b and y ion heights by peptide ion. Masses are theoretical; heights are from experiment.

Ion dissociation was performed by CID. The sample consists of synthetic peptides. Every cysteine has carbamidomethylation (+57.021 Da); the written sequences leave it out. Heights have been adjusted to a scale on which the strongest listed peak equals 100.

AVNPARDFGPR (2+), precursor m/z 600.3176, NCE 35
peak_mz=476.262 i=100 ion=y4
peak_mz=724.374 i=88 ion=b7
peak_mz=591.289 i=22 ion=y5
peak_mz=458.243 i=7 ion=y8++
peak_mz=515.265 i=4 ion=y9++
peak_mz=272.172 i=3 ion=y2
peak_mz=928.464 i=3 ion=b9
peak_mz=175.119 i=2 ion=y1
peak_mz=329.193 i=2 ion=y3
peak_mz=609.347 i=2 ion=b6
peak_mz=871.442 i=2 ion=b8
peak_mz=1025.516 i=2 ion=b10
peak_mz=564.799 i=1 ion=y10++

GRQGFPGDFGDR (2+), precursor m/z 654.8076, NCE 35
peak_mz=494.236 i=100 ion=y4
peak_mz=815.379 i=100 ion=b8
peak_mz=1134.496 i=24 ion=b11
peak_mz=763.337 i=19 ion=y7
peak_mz=546.278 i=11 ion=b5
peak_mz=967.427 i=5 ion=y9
peak_mz=1095.485 i=5 ion=y10
peak_mz=626.297 i=4 ion=y11++
peak_mz=548.246 i=3 ion=y10++
peak_mz=609.263 i=3 ion=y5
peak_mz=962.448 i=3 ion=b9
peak_mz=484.217 i=2 ion=y9++
peak_mz=910.405 i=2 ion=y8
peak_mz=214.130 i=1 ion=b2
peak_mz=342.188 i=1 ion=b3
peak_mz=347.167 i=1 ion=y3
peak_mz=399.210 i=1 ion=b4
peak_mz=666.284 i=1 ion=y6
peak_mz=700.353 i=1 ion=b7

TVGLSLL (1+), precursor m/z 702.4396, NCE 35
peak_mz=571.345 i=100 ion=b6
peak_mz=502.324 i=50 ion=y5
peak_mz=371.229 i=41 ion=b4
peak_mz=458.261 i=28 ion=b5
peak_mz=258.145 i=15 ion=b3
peak_mz=332.218 i=7 ion=y3
peak_mz=445.302 i=4 ion=y4
peak_mz=245.186 i=2 ion=y2